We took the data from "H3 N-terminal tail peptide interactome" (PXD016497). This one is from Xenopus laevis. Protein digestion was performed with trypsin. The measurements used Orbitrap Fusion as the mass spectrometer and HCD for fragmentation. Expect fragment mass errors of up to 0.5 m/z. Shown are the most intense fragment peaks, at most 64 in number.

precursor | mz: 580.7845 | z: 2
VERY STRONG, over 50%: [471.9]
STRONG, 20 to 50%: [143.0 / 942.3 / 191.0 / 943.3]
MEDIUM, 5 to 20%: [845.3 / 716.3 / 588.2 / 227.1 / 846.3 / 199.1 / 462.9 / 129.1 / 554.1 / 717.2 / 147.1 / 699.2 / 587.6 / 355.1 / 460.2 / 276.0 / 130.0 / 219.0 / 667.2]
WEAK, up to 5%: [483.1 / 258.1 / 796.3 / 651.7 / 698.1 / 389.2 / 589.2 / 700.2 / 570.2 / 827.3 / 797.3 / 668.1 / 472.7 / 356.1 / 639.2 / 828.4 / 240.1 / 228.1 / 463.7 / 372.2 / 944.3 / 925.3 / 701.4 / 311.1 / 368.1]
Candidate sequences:
* SMPEQQALEK	tentative, 50%
* SMPEQQAIEK	tentative, 50%
Leucine and isoleucine cannot be told apart here.
Measured neutral mass: 1159.554 Da
Identified fragments for the leading candidate:
y(8)^2 471.9
y(8) 942.3
a(2) 191.0
y(8) isotope 943.3
y(7) 845.3
y(6) 716.3
y(5) 588.2
y(7) isotope 846.3
y(8)-H2O^2 462.9
y(1)-H2O 129.1
y(6) isotope 717.2
y(1) 147.1
y(6)-NH3 699.2
y(4) 460.2
y(2) 276.0
b(2) 219.0
y(2)-H2O 258.1
y(3) 389.2
y(5) isotope 589.2
y(6)-NH3 isotope 700.2
y(5)-H2O 570.2
y(7)-H2O 827.3